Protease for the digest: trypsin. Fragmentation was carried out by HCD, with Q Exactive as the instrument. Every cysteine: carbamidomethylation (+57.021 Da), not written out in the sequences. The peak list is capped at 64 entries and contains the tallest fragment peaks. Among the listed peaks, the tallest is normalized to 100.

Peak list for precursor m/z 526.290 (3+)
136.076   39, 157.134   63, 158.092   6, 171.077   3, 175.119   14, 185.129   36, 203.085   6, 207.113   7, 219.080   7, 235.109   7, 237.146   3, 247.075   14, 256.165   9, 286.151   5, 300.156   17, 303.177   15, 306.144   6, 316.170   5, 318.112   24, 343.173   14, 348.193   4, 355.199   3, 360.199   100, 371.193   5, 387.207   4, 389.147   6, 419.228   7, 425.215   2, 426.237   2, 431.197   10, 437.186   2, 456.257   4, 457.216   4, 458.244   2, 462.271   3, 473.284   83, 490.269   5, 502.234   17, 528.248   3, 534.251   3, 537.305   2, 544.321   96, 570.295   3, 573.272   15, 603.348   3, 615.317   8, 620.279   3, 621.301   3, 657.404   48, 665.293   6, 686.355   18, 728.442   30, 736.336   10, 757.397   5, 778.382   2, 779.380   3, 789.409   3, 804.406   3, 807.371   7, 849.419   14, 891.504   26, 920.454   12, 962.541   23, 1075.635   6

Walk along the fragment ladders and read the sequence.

The precursor sits at m/z 526.290 with charge 3+, so the neutral mass is 1575.848 Da.

The y-ion series, read from the C-terminus, with a start of 19.018 (water plus a proton):
y1 175.119: +156.101 = R
y? 303.177: +128.058 = a gap (could be Q, or A + G, in either order)
y? 360.199: +57.022 = G
y? 473.284: +113.085 = L/I
y? 544.321: +71.037 = A
y? 657.404: +113.083 = L/I
y? 728.442: +71.038 = A
y? 891.504: +163.062 = Y
y? 962.541: +71.037 = A
y? 1075.635: +113.094 = L/I
From the last y ion to the whole peptide (MH+): 501.22 = residues left unassigned

Starting from a proton (1.007), the b series reads from the N-terminus:
b2 185.129: +184.122 = a gap (could be A + L/I, in either order)
b3 300.156: +115.027 = D
b4 431.197: +131.041 = M
b5 502.234: +71.037 = A
b6 615.317: +113.083 = L/I
b7 686.355: +71.038 = A
b8 849.419: +163.064 = Y
b9 920.454: +71.035 = A

So far the sequence reads {184.122}DMALAYALALG{128.058}R, with masses in place of the unread parts. Leu and Ile weigh the same, so both are written L.

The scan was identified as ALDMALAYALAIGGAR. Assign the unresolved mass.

Gap 184.122 -> AL (184.121)
Gap 128.058 -> GA (128.059)
Total: 1575.844 Da calculated, 1575.848 Da from the precursor.

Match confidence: 99%
Fragment matches: y1 at 175.119; y3 at 303.177; y4 at 360.199; y5 at 473.284; y5²⁺ at 237.146; y6 at 544.321; y7 at 657.404; y8 at 728.442; y9 at 891.504; y10 at 962.541; y11 at 1075.635; b2 at 185.129; b3 at 300.156; b4 at 431.197; b5 at 502.234; b6 at 615.317; b7 at 686.355; b8 at 849.419; b9 at 920.454; y1-NH3 at 158.092; y3-NH3 at 286.151; y4-NH3 at 343.173; y5-NH3 at 456.257; a2 at 157.134; MA internal at 203.085; AY-CO internal at 207.113; DM-CO internal at 219.080; AY internal at 235.109; DM internal at 247.075; ALA internal at 256.165; AYA internal at 306.144; MAL internal at 316.170; DMA internal at 318.112; LAY internal at 348.193; MALA internal at 387.207; ALAY internal at 419.228; immonium Y at 136.076